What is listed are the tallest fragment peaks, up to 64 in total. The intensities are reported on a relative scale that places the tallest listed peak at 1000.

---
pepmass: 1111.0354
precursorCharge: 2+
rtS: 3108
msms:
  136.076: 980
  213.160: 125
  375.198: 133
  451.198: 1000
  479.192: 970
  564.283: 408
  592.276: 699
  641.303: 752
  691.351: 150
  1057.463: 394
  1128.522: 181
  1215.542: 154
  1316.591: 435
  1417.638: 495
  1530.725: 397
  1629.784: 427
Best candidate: [Gln->pyro-Glu]-QFGYIVLTTSAGIMDHEEAR
P(correct): 99%
Formula: C98H149N25O32S; Monoisotopic mass: 2220.0521 Da; Precursor error: +1.9 ppm; Explained intensity: 100%; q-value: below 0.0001; Order taken from the database: Q1-Y4, G12-D15, H16-E17, E18-R20
Annotation: 375.20 -> y3 | 641.30 -> y5 | 1057.46 -> y9 | 1128.52 -> y10 | 1215.54 -> y11 | 1316.59 -> y12 | 1417.64 -> y13 | 1530.73 -> y14 | 1629.78 -> y15 | 479.19 -> b4 | 592.28 -> b5 | 691.35 -> b6 | 451.20 -> a4 | 564.28 -> a5 | 213.16 -> int(IV) | 136.08 -> Imm-Y

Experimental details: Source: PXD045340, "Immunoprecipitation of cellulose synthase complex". Sample species: Arabidopsis thaliana. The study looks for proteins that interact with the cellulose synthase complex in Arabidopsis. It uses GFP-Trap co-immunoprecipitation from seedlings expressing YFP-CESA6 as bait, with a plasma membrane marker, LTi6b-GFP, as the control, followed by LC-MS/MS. Protease: trypsin. Acquired on Q Exactive with HCD.